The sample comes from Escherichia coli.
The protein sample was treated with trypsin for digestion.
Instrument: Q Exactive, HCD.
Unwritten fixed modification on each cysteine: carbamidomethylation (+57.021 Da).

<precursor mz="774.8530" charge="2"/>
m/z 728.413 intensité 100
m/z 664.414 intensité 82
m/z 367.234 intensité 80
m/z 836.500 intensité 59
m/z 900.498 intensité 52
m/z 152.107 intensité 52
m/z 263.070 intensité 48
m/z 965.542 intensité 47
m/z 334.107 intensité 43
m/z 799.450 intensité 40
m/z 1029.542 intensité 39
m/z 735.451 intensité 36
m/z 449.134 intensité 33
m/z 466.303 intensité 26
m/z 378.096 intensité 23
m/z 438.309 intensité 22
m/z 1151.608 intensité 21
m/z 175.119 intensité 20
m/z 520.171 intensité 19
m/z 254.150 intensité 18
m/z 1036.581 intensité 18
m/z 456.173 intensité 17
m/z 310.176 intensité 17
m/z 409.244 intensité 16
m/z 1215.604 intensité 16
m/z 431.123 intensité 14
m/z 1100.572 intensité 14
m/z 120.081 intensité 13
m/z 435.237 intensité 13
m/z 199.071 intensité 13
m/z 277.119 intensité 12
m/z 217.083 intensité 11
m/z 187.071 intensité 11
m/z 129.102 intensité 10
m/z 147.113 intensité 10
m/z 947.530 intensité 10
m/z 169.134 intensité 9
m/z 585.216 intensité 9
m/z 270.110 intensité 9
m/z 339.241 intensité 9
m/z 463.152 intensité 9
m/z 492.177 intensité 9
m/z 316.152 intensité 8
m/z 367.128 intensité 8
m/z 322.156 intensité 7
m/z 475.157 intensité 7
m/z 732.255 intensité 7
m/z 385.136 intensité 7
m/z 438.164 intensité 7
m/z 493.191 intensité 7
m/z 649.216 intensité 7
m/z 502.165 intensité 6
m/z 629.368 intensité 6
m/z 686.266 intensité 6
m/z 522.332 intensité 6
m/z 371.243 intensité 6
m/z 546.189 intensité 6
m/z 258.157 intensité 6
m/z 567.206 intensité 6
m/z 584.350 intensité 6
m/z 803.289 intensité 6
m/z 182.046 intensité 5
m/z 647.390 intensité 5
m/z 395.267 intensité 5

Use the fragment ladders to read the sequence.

With m/z 774.8530 and charge 2+, the precursor has a neutral mass of 1547.691 Da.

y series, reading in from the C-terminus, initial value water plus a proton (19.018):
y1 175.119: +156.101 = R
y2 322.156: +147.037 = M(+15.99)
y3 435.237: +113.081 = L/I
y5 728.413: +293.176 = a gap that fits H + R (order open)
y6 799.450: +71.037 = A
y7 900.498: +101.048 = T
y8 1029.542: +129.044 = E
y9 1100.572: +71.030 = A
y10 1215.604: +115.032 = D
From: last y ion; to: whole peptide (MH+); difference: 333.09 = a gap that fits M(+15.99) + W (order open)

Reading from the N-terminal end, the b series starts at a proton (1.007):
b(n) 187.071: +186.064 = a gap that fits W, or A + D, or E + G (order open)
b(n) 334.107: +147.036 = M(+15.99)
b(n) 449.134: +115.027 = D
b(n) 520.171: +71.037 = A
b(n) 649.216: +129.045 = E

These steps get as far as (186.064 Da)M[Oxidation]DAETA(293.176 Da)LM[Oxidation]R, leaving the gaps open. L stands for leucine or isoleucine, which have the same mass.

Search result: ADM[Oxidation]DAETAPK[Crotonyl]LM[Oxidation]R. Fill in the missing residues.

Gap 186.064 -> AD (186.064)
Gap 293.176 -> PK[Crotonyl] (293.174)
Calculated mass 1547.696 Da; observed 1547.691 Da.

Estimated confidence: 99%
Peak assignments: 175.119: y1, 187.071: b2, 258.157: y2-CH4SO, 270.110: b3-CH4SO, 322.156: y2, 334.107: b3, 371.243: y3-CH4SO, 378.096: internal DM[Oxidation]D, 385.136: b4-CH4SO, 431.123: b4-H2O, 435.237: y3, 449.134: b4, 456.173: b5-CH4SO, 463.152: internal M[Oxidation]DAE, 492.177: a5, 502.165: b5-H2O, 520.171: b5, 585.216: b6-CH4SO, 649.216: b6, 664.414: y5-CH4SO, 686.266: b7-CH4SO, 728.413: y5, 732.255: b7-H2O, 735.451: y6-CH4SO, 799.450: y6, 803.289: b8-H2O, 836.500: y7-CH4SO, 900.498: y7, 965.542: y8-CH4SO, 1029.542: y8, 1036.581: y9-CH4SO, 1100.572: y9, 1151.608: y10-CH4SO, 1215.604: y10